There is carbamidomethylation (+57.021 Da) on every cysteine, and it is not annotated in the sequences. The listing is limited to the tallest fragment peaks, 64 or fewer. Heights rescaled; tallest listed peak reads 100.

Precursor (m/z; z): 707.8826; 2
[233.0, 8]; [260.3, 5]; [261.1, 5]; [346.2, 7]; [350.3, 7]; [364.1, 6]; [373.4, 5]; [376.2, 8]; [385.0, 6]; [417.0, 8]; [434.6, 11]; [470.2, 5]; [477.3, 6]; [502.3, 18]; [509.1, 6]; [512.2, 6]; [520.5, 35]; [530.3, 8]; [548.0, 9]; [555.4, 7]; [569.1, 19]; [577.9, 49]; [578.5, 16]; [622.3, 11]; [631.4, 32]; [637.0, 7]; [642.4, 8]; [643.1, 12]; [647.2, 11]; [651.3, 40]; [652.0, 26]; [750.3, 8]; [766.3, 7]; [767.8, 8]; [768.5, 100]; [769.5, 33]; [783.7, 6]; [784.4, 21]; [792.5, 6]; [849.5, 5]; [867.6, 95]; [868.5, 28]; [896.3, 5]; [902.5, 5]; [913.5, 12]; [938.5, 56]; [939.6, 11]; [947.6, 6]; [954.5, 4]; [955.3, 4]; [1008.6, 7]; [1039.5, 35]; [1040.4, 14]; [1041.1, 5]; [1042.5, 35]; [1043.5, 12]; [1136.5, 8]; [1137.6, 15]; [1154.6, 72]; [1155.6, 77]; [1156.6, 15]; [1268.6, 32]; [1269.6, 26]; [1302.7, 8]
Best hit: IFDTAVHEEILK, probability 99%
Modifications: none | Matched intensity: 79% | From protein: ICEBs1 integrase (int, P96629) | Position in protein: 138-149 | Neutral mass: 1413.751 Da | Order not shown by the fragments: none
Explained peaks:
768.5 → y6
867.6 → y7
1155.6 → b10
1154.6 → y10
938.5 → y8
577.9 → y10 2+
651.3 → y11 2+
1039.5 → y9
520.5 → y9 2+
1042.5 → b9
769.5 → y6 M+1
631.4 → y5
1268.6 → b11
868.5 → y7 M+1
1269.6 → b11 M+1
784.4 → b7
502.3 → y4
1156.6 → b10 M+1
1137.6 → b10-H2O or y10-NH3
1040.4 → y9 M+1
913.5 → b8
1043.5 → b9 M+1
939.6 → y8 M+1
376.2 → b3
750.3 → y6-H2O
642.4 → y11-H2O 2+
530.3 → b5-H2O
1136.5 → y10-H2O
766.3 → b7-H2O
477.3 → b4
261.1 → b2
260.3 → y2
373.4 → y3
849.5 → y7-H2O

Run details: Biological source: Bacillus subtilis subsp. subtilis str. 168. Recorded for this sample: strain: 168; material: cells; medium: LB; extract: anti-FLAG affinity pull-down, in-gel tryptic digest. The proteins were cleaved with trypsin. Instrument: Q Exactive Plus. Fragment tolerance: 0.5 m/z.